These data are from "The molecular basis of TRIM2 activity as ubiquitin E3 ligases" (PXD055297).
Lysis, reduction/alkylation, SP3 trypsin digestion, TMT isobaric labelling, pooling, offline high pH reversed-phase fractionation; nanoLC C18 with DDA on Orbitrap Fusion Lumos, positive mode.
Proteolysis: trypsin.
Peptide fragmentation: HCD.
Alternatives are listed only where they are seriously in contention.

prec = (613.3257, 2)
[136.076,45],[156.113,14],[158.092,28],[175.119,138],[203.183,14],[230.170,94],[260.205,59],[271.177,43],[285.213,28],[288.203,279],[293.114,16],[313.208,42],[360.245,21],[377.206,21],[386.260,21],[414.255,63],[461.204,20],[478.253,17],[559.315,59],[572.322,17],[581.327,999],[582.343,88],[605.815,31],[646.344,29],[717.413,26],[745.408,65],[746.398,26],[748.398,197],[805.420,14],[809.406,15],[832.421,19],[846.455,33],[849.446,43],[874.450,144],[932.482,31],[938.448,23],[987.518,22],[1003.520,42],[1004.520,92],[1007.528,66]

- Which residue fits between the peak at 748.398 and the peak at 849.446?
  Delta = 101.048; match: threonine (T) (residue mass 101.048).

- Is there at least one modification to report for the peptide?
  Yes: a TMT 6/10/11-plex tag on the N-terminus and oxidation on M1.

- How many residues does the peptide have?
  The peptide has 8 residues.

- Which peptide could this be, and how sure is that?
  (tmt)-M(ox)TPAYEIR (confidence 99%)

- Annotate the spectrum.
  175.119 [y1 +R], 288.203 [y2 +I], 748.398 [y6], 849.446 [y7 +T], 377.206 [b1 +(tmt)-M(ox)], 478.253 [b2 +T], 646.344 [b4 +PA], 809.406 [b5 +Y], 938.448 [b6 +E], 158.092 [y1-NH3], 271.177 [y2-NH3], 832.421 [y7-NH3], 414.255 [b2-CH4SO], 582.343 [b4-CH4SO], 745.408 [b5-CH4SO], 874.450 [b6-CH4SO], 581.327 [p-CH4SO^2], 461.204 [int(PAYE)], 136.076 [imm. Y], 230.170 [tag ion]